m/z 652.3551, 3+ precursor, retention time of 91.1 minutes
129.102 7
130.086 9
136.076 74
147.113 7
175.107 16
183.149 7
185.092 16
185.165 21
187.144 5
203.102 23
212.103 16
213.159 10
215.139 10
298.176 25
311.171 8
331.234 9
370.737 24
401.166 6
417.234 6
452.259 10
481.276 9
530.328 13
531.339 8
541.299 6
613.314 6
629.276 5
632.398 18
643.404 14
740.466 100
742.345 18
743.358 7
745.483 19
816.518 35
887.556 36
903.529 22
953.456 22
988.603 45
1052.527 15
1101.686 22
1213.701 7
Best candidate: IVGDEVEPNVYPIAQALK (high)
Molecular formula: C89H143N21O28
Calculated monoisotopic mass: 1954.0411 Da
Matched intensity: 52%
Protein's organism: Bacteroides intestinalis
Interpreted peaks:
129.10 y1-18
130.09 y1-17
136.08 immonium Y
147.11 y1
185.17 a2
212.10 int PN
213.16 b2
311.17 int PNV
331.23 y3
370.74 y7^2+
401.17 int VGDE
481.28 int PIAQA
530.33 y5
613.31 b6
740.47 y7
903.53 y8
953.46 b9
1052.53 b10
1213.70 y11
Likely interfering peptide: TTLTAAITTVLAK/2 at m/z 652.39, with b2 203.10, b4 417.23, y6 632.40, y7 745.48, y8 816.52, y9 887.56, y10 988.60, y11 1101.69

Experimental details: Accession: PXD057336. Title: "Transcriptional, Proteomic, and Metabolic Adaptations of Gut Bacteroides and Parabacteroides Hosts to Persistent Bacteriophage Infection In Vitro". Enzymatic digestion was performed using trypsin. MS2 spectra: HCD, acquired on Orbitrap Exploris 480.